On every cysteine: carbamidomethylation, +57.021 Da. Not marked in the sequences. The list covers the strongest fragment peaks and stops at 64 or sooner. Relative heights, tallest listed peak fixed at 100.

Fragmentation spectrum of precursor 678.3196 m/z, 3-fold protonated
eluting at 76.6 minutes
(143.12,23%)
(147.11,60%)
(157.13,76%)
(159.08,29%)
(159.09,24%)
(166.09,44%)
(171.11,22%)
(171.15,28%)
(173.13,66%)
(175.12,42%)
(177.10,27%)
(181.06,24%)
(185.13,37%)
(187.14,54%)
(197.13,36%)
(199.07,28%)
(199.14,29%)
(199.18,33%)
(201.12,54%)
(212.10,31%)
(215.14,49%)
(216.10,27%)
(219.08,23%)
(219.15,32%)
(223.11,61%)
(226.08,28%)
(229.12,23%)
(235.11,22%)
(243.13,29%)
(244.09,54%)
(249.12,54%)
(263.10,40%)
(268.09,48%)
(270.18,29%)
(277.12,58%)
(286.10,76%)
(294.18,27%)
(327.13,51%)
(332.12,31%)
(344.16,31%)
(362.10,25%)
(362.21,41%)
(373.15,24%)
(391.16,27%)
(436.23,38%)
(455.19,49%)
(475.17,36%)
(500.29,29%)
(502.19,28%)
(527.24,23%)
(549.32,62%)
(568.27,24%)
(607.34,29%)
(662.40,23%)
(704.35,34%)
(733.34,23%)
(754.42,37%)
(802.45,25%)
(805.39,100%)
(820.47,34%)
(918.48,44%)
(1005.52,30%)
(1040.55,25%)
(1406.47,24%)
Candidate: ENFEVFDFSLTEEDIAK, high, 90%
Elemental formula: C92H133N19O33
Intensity explained: 24%
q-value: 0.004
Precursor neutral mass: 2031.937 Da
Fragment matches: 147.11 = y1, 704.35 = y6, 805.39 = y7, 918.48 = y8, 1005.52 = y9, 244.09 = b2, 391.16 = b3, 201.12 = y2-17, 568.27 = y10-17(2+), 226.08 = b2-18, 373.15 = b3-18, 502.19 = b4-18, 216.10 = a2, 475.17 = int. TEED

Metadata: Digestion enzyme: trypsin. The fragmentation method was HCD.